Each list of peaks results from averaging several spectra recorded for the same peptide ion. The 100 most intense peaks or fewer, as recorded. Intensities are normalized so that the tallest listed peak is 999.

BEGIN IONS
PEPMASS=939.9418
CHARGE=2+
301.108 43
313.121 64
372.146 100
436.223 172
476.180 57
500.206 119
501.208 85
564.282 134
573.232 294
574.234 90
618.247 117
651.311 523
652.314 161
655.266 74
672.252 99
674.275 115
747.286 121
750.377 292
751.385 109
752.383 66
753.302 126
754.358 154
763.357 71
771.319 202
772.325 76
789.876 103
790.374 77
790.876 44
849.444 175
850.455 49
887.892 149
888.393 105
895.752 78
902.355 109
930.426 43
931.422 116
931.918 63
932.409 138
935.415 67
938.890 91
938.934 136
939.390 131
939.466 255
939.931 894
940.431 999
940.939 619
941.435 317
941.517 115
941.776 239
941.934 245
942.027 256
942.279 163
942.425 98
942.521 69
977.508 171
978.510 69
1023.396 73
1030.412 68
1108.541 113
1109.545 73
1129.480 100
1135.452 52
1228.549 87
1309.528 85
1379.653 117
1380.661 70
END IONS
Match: N(deam)GGAAQGDVMQVVSQGFGR
Probability correct: 0.99
Mods: deamidation on N1 | Bond coverage: 11 of 18
Annotated peaks: 436.22 = y4+; 564.28 = y5+; 651.31 = y6+; 750.38 = y7+; 849.44 = y8+; 977.51 = y9+; 1108.54 = y10+; 1379.65 = y13+; 754.36 = y14++; 789.88 = y15++; 301.11 = b4+; 372.15 = b5+; 500.21 = b6+; 672.25 = b8+; 771.32 = b9+; 902.36 = b10+; 1030.41 = b11+; 1129.48 = b12+; 1228.55 = b13+; 753.30 = b9-H2O+; 931.42 = parent-NH3++; 939.93 = parent++; 652.31 = y6+ 13C; 751.39 = y7+ 13C; 752.38 = y7+ 13C2; 772.33 = b9+ 13C; 790.37 = y15++ 13C; 790.88 = y15++ 13C2; 850.46 = y8+ 13C; 931.92 = parent-NH3++ 13C; 932.41 = parent-NH3++ 13C2; 940.43 = parent++ 13C; 940.94 = parent++ 13C2; 941.44 = parent++ 13C3; 978.51 = y9+ 13C; 1109.55 = y10+ 13C; 1380.66 = y13+ 13C

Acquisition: Species of origin: Zea mays. Fragmentation = CID.